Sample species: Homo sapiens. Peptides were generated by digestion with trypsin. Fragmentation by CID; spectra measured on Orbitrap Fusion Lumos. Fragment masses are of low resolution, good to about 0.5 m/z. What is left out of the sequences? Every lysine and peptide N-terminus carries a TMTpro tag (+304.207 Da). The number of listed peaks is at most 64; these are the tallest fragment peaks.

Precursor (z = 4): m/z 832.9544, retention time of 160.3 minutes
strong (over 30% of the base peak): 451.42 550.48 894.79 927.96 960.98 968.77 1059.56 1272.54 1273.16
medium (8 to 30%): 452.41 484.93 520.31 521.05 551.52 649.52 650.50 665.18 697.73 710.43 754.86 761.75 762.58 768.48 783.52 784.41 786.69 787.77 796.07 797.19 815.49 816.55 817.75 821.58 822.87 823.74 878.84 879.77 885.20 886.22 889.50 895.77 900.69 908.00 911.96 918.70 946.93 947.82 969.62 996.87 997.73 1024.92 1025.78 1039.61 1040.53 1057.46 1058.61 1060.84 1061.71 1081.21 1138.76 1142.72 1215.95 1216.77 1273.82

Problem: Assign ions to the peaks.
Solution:
451.42	y1 +K
550.48	y2 +V
649.52	y3 +V
786.69	y4 +H
968.77	y13(2+)
710.43	b4
1039.61	b7 +EEA
996.87	b15(2+)
1060.84	b16(2+) +Q
1215.95	b18(2+) +YF
1272.54	b19(2+) +L
452.41	y1 M+1
551.52	y2 M+1
650.50	y3 M+1

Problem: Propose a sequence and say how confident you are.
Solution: AGNYEEALQLYQHAVQYFLHVVK - very strong

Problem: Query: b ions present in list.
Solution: b4, b7, b15, b16, b18 and b19.

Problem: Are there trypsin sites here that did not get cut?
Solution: There are none.

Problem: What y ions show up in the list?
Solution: y1, y2, y3, y4 and y13.

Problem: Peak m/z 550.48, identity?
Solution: The m/z 550.48 peak is y2, meaning the last 2 residues (VK), charge 1+.